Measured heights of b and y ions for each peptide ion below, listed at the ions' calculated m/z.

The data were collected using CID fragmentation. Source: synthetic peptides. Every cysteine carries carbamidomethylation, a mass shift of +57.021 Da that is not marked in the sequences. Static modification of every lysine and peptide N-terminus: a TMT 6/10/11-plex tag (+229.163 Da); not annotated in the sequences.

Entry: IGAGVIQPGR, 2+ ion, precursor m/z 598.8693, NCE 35
175.119	4	y1
329.193	19	y3
343.254	29	b1
400.276	15	b2
457.252	6	y4
471.313	15	b3
528.334	17	b4
570.336	15	y5
627.403	33	b5
669.404	5	y6
726.426	24	y7
740.487	32	b6
797.463	13	y8
854.484	100	y9
868.545	77	b7
1022.620	13	b9

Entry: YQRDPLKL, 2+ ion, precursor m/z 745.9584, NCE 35
393.234	3	b1
489.360	8	y2
521.292	3	b2
549.845	1	y7++
602.444	2	y3
677.393	8	b3
680.411	49	b7++
699.497	100	y4
792.420	83	b4
814.524	8	y5
970.625	2	y6
1002.557	3	b6
1098.683	3	y7

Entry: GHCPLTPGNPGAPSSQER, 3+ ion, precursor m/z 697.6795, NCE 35
287.192	2	b1
292.644	4	b3++
341.171	3	b4++
352.172	4	y6++
397.713	15	b5++
416.201	3	y8++
424.251	10	b2
448.237	22	b6++
464.728	27	y9++
496.763	1	b7++
519.252	3	y4
521.749	5	y10++
525.274	4	b8++
582.295	70	b9++
584.281	24	b3
598.786	100	y12++
606.284	3	y5
630.821	7	b10++
649.310	24	y13++
659.332	22	b11++
681.334	9	b4
703.337	36	y6
743.377	3	b13++
754.379	6	y15++
774.374	7	y7
794.418	12	b5
831.396	9	y8
834.394	3	y16++
894.438	3	b16++
895.466	64	b6
928.448	56	y9
958.960	3	b17++
1042.491	3	y10
1049.540	2	b8
1099.513	4	y11
1163.583	12	b9
1196.565	30	y12
1297.613	3	y13

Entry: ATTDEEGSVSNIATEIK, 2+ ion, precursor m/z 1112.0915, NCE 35
376.276	32	y1
402.255	7	b2
489.360	34	y2
503.303	6	b3
618.330	100	b4
719.450	32	y4
747.372	25	b5
790.487	45	y5
876.415	35	b6
903.571	16	y6
933.436	11	b7
1017.614	12	y7
1020.468	18	b8
1104.646	10	y8
1119.537	8	b9
1203.715	9	y9
1206.569	7	b10
1290.747	4	y10
1320.612	13	b11
1347.768	21	y11
1433.696	13	b12
1476.811	8	y12
1504.733	9	b13
1605.781	16	b14
1720.880	3	y14
1734.823	4	b15
1821.928	2	y15
1847.907	3	b16
1922.976	1	y16

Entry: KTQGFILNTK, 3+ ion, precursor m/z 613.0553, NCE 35
294.218	2	b1++
344.742	4	b2++
376.276	10	y1
408.771	10	b3++
409.271	3	y5++
437.282	12	b4++
477.323	17	y2
511.316	65	y7++
567.358	100	b6++
575.345	2	y8++
587.428	5	b1
591.366	45	y3
623.900	29	b7++
680.921	29	b8++
688.476	2	b2
704.450	44	y4
731.445	4	b9++
816.534	3	b3
817.534	15	y5
873.556	2	b4
964.603	2	y6
1020.624	5	b5
1021.624	7	y7
1133.708	4	b6
1149.683	1	y8
1246.792	2	b7
1250.731	1	y9

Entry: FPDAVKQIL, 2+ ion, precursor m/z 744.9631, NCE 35
377.239	48	b1
474.291	1	b2
556.847	5	y8++
558.845	22	b6++
589.318	78	b3
622.874	36	b7++
660.355	8	b4
679.416	89	b8++
730.502	14	y4
759.424	7	b5
829.571	6	y5
900.608	78	y6
1015.635	3	y7
1112.688	100	y8
1116.682	2	b6

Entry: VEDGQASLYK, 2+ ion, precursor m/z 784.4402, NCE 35
329.239	9	b1
376.276	16	y1
458.281	15	b2
539.339	20	y2
573.308	100	b3
630.330	4	b4
652.423	8	y3
739.455	19	y4
758.388	13	b5
810.492	13	y5
829.425	12	b6
916.457	8	b7
938.551	3	y6
995.572	88	y7
1029.541	12	b8
1110.599	17	y8
1192.605	11	b9
1239.642	16	y9

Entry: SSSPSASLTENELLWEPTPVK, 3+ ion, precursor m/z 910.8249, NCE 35
376.276	6	y1
385.752	3	y5++
404.234	2	b2
491.266	7	b3
543.313	3	y7++
572.397	13	y3
599.855	1	y8++
656.397	2	y9++
673.445	2	y4
675.351	2	b5
746.388	10	b6
770.497	100	y5
833.420	3	b7
899.540	15	y6
946.504	10	b8
1047.552	3	b9
1085.619	18	y7
1176.595	5	b10
1198.703	3	y8
1290.637	1	b11
1419.680	3	b12
1532.764	5	b13
1645.848	7	b14
1831.927	2	b15
1960.970	2	b16

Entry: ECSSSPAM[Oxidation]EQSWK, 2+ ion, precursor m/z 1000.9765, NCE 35
359.213	19	b1
376.276	42	y1
519.243	22	b2
527.265	1	y6++
562.355	41	y2
606.275	19	b3
611.310	1	y8++
649.387	50	y3
693.307	37	b4
741.858	2	y11++
777.446	43	y4
780.340	100	b5
821.874	14	y12++
877.392	11	b6
906.488	33	y5
948.429	38	b7
1053.524	12	y6
1095.465	8	b8
1124.561	7	y7
1221.614	65	y8
1224.507	28	b9
1308.646	18	y9
1352.566	15	b10
1395.678	11	y10
1439.598	10	b11
1482.710	11	y11
1625.677	13	b12
1642.740	11	y12

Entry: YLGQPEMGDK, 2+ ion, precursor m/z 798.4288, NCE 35
376.276	69	y1
393.234	34	b1
453.234	1	y6++
491.303	3	y2
506.318	26	b2
548.324	11	y3
563.339	17	b3
679.365	22	y4
691.398	89	b4
808.407	3	y5
905.460	100	y6
917.493	18	b6
1033.519	4	y7
1048.533	10	b7
1090.540	40	y8
1105.555	3	b8
1203.624	27	y9
1220.582	63	b9

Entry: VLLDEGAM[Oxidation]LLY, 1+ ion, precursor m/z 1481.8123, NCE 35
442.323	8	b2
555.407	25	b3
670.434	100	b4
799.476	28	b5
812.386	1	y7
856.498	7	b6
927.535	26	b7
1040.497	2	y9
1074.570	14	b8
1153.581	8	y10
1187.654	34	b9
1300.738	95	b10

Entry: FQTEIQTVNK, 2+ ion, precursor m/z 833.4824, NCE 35
376.276	21	y1
377.239	36	b1
490.319	69	y2
505.297	36	b2
530.814	2	y7++
589.387	31	y3
606.345	19	b3
645.367	3	y9++
690.435	47	y4
735.387	100	b4
818.493	59	y5
848.472	56	b5
931.577	67	y6
976.530	55	b6
1060.620	32	y7
1077.578	32	b7
1161.668	49	y8
1176.646	32	b8
1289.726	39	y9
1290.689	32	b9